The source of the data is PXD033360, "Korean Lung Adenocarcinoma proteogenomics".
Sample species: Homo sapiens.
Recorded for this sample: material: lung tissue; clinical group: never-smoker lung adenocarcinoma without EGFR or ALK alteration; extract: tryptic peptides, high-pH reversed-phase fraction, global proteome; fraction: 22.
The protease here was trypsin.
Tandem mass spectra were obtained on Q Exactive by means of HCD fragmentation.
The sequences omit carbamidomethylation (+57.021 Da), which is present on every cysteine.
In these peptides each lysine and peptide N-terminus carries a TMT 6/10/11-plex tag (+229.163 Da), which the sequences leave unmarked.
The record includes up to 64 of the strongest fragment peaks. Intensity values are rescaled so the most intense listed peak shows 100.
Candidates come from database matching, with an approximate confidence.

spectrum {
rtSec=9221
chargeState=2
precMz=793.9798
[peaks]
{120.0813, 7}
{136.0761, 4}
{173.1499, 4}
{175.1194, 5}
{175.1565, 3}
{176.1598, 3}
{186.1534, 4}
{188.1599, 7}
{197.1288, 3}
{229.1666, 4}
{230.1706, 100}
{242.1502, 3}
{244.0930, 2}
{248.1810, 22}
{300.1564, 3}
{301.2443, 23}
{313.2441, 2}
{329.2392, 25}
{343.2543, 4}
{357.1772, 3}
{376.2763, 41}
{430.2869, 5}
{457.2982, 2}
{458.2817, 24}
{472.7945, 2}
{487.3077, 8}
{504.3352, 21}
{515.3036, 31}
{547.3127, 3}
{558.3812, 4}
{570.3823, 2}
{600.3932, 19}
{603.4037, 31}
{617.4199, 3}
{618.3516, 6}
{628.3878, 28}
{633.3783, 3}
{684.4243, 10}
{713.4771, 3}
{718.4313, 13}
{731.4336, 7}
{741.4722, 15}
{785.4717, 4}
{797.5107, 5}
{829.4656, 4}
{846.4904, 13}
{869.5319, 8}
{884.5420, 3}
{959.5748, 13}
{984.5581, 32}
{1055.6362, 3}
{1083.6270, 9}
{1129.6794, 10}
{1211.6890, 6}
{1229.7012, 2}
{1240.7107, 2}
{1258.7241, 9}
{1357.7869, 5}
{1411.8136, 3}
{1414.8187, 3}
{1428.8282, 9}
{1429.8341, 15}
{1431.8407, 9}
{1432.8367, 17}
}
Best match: VEGILQDVQK [firm]
Molecular formula: C65[13C]8H125N15[15N]2O21 | Monoisotopic mass: 1585.9445 Da | Share of listed intensity explained: 73% | Cleavages seen: 9 of 9 | Measured neutral mass: 1585.945 Da
Peaks accounted for: 230.1706 (intact tag) | 242.1502 (int LQ) | 244.0930 (int QD) | 300.1564 (int EGI) | 301.2443 (a1) | 329.2392 (b1) | 357.1772 (int LQD) | 376.2763 (y1) | 430.2869 (a2) | 458.2817 (b2) | 487.3077 (a3) | 504.3352 (y2) | 515.3036 (b3) | 600.3932 (a4) | 603.4037 (y3) | 628.3878 (b4) | 713.4771 (a5) | 718.4313 (y4) | 741.4722 (b5) | 785.4717 (parent-NH3++) | 829.4656 (y5-NH3) | 846.4904 (y5) | 869.5319 (b6) | 959.5748 (y6) | 984.5581 (b7) | 1055.6362 (y7-NH3) | 1083.6270 (b8) | 1129.6794 (y8) | 1211.6890 (b9) | 1240.7107 (y9-H2O) | 1258.7241 (y9)